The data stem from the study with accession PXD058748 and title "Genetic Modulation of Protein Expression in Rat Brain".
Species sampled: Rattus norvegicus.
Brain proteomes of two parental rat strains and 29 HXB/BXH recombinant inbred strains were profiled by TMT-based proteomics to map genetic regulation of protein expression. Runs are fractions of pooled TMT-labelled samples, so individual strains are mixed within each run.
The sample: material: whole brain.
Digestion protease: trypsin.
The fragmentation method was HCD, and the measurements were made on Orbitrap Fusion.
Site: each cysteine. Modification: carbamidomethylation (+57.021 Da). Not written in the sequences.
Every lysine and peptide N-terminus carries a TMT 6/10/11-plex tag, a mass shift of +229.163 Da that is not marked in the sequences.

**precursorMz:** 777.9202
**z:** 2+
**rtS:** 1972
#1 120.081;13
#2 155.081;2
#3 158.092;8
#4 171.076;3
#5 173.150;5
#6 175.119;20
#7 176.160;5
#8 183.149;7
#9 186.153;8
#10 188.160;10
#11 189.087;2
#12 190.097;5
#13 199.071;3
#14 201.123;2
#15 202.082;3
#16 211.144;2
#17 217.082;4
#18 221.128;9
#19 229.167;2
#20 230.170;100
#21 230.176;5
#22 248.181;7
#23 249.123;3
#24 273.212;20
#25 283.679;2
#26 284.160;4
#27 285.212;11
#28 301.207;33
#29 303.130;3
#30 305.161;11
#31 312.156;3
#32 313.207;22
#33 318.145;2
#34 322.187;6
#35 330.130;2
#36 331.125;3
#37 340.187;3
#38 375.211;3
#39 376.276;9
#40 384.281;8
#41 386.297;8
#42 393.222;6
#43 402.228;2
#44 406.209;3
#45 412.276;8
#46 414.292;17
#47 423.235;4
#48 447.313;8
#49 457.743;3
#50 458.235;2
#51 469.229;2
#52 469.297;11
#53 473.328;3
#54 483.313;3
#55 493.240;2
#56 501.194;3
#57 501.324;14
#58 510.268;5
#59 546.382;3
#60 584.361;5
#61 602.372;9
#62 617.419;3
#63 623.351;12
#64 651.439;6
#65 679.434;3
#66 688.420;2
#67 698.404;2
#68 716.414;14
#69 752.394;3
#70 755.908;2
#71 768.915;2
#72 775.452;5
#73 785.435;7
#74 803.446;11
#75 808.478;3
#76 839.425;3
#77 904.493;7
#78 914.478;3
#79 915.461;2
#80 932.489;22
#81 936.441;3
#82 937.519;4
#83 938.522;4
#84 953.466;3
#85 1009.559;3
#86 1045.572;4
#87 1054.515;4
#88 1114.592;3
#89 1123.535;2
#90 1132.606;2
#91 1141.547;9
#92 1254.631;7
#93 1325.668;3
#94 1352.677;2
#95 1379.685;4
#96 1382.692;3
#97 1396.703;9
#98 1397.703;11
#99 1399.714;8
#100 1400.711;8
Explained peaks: [(175.119, "y1"), (322.187, "y2"), (423.235, "y3"), (510.268, "y4"), (623.351, "y5"), (752.394, "y6"), (839.425, "y7"), (953.466, "y8"), (1054.515, "y9"), (1141.547, "y10"), (1254.631, "y11"), (301.207, "b1"), (414.292, "b2"), (501.324, "b3"), (602.372, "b4"), (716.414, "b5"), (803.446, "b6"), (932.489, "b7"), (1045.572, "b8"), (1132.606, "b9"), (158.092, "y1-NH3"), (305.161, "y2-NH3"), (406.209, "y3-NH3"), (493.240, "y4-NH3"), (936.441, "y8-NH3"), (1123.535, "y10-H2O"), (483.313, "b3-H2O"), (584.361, "b4-H2O"), (698.404, "b5-H2O"), (785.435, "b6-H2O"), (914.478, "b7-H2O"), (915.461, "b7-NH3"), (1114.592, "b9-H2O"), (273.212, "a1"), (386.297, "a2"), (473.328, "a3"), (688.420, "a5"), (775.452, "a6"), (904.493, "a7"), (768.915, "precursor-H2O 2+"), (171.076, "internal ST-H2O"), (189.087, "internal ST"), (199.071, "internal SE-H2O"), (201.123, "internal LS"), (202.082, "internal NS"), (217.082, "internal SE"), (221.128, "internal TF-CO"), (249.123, "internal TF"), (303.130, "internal STN"), (331.125, "internal NSE"), (120.081, "imm(F)"), (230.170, "intact tag")]
Rank 1: ALSTNSELSTFR [near certain, 99%]
Modifications: only the fixed ones
Backbone bonds with an ion: 11 of 11
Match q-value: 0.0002
Source protein: Collectin-12 (Colec12, Q4V885)
Location: 101-112
Taxon: Rattus norvegicus
Precursor neutral mass: 1553.826 Da